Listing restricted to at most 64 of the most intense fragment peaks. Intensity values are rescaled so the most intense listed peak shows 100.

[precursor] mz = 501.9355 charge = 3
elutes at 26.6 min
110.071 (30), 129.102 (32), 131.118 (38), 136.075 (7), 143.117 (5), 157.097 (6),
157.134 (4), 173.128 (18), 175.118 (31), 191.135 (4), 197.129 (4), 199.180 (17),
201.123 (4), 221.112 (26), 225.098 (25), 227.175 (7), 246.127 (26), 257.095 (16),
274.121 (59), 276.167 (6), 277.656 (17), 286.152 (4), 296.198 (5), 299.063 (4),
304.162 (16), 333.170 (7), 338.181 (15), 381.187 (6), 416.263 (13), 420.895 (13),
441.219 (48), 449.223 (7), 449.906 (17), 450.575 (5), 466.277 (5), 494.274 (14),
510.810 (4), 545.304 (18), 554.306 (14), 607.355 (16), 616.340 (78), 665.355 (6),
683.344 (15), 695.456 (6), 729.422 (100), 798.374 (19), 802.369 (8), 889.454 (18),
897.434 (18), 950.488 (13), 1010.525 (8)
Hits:
1. GVSHLIVDEIHER - 99%
Modified residues: none | Chemical formula: C65H106N20O21 | Calculated mass: 1502.7841 Da | Share of listed intensity explained: 44% | Protein: RNA helicase (NEZAVI_LOCUS13975, A0A9P0HPN9) | Species: Nezara viridula | Measured neutral mass: 1502.785 Da | Order not shown by the fragments: G1-V2
Explained peaks: 175.118 is y1, 304.162 is y2, 441.219 is y3, 221.112 is y3++, 554.306 is y4, 277.656 is y4++, 683.344 is y5, 798.374 is y6, 897.434 is y7, 449.223 is y7++, 1010.525 is y8, 420.895 is y10+++, 449.906 is y11+++, 157.097 is b2, 381.187 is b4, 494.274 is b5, 607.355 is b6, 950.488 is b9, 286.152 is y2-H2O, 333.170 is y5-H2O++, 129.102 is a2, 466.277 is a5, 338.181 is internal-SHL, 110.071 is Imm-H

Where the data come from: Sampled organism(s): Nezara viridula. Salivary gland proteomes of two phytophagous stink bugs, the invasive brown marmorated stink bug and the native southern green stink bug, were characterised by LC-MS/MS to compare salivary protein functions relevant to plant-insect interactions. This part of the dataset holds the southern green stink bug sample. Conditions of this sample: material: salivary glands; sex and stage: mature female; extract: soluble protein extract, trypsin digest. Proteolytic enzyme: trypsin. The instrument was Q Exactive Plus.